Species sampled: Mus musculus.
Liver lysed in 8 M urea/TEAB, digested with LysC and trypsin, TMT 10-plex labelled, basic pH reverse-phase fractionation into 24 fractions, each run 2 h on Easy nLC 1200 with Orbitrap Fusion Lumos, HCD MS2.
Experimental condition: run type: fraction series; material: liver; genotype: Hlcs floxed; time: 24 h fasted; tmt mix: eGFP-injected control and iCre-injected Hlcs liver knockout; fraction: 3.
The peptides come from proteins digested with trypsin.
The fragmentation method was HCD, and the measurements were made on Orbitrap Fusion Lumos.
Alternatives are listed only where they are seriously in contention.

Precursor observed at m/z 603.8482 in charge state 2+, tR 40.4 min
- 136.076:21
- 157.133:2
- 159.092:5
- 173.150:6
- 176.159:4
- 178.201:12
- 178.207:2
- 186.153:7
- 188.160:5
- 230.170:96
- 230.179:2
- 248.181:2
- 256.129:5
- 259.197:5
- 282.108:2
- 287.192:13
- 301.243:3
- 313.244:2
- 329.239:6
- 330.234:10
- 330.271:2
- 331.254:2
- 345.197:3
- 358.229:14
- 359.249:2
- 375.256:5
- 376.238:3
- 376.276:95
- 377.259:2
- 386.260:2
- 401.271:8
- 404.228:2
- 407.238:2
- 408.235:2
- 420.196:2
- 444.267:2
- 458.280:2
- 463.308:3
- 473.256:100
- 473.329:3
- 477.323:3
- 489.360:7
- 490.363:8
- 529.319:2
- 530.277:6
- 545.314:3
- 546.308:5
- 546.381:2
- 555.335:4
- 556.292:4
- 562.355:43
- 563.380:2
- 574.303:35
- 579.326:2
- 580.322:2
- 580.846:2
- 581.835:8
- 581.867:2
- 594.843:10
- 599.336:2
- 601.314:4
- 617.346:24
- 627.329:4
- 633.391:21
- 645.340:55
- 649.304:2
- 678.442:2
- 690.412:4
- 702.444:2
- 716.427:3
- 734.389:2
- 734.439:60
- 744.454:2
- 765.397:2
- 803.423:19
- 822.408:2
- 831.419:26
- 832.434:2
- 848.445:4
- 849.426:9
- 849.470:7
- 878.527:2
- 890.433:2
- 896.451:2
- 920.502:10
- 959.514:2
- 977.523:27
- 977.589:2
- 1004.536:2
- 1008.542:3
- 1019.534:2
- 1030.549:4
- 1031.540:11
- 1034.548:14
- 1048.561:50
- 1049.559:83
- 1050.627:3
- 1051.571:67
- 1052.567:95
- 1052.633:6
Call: [TMT6plex]-GADTAWK[TMT6plex]
Conf.: 0.99
Modified residues: a TMT 6/10/11-plex tag on the N-terminus and a TMT 6/10/11-plex tag on K7
Formula: C49[13C]8H89N11[15N]2O15
Calculated monoisotopic mass: 1205.6810 Da
Share of listed intensity explained: 53%
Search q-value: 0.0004
Source protein: Large ribosomal subunit protein mL62 (Mrpl58, Q8R035)
Order taken from the database: none
Fragment matches: [(159.092, "Imm-W"), (230.170, "intact tag"), (259.197, "a1"), (287.192, "b1"), (330.234, "a2"), (358.229, "b2"), (359.249, "y1-NH3"), (376.276, "y1"), (473.256, "b3"), (546.308, "a4"), (556.292, "b4-H2O"), (562.355, "y2"), (574.303, "b4"), (594.843, "precursor-H2O++"), (617.346, "a5"), (627.329, "b5-H2O"), (633.391, "y3"), (645.340, "b5"), (716.427, "y4-H2O"), (734.439, "y4"), (803.423, "a6"), (831.419, "b6"), (832.434, "y5-NH3"), (849.470, "y5"), (920.502, "y6")]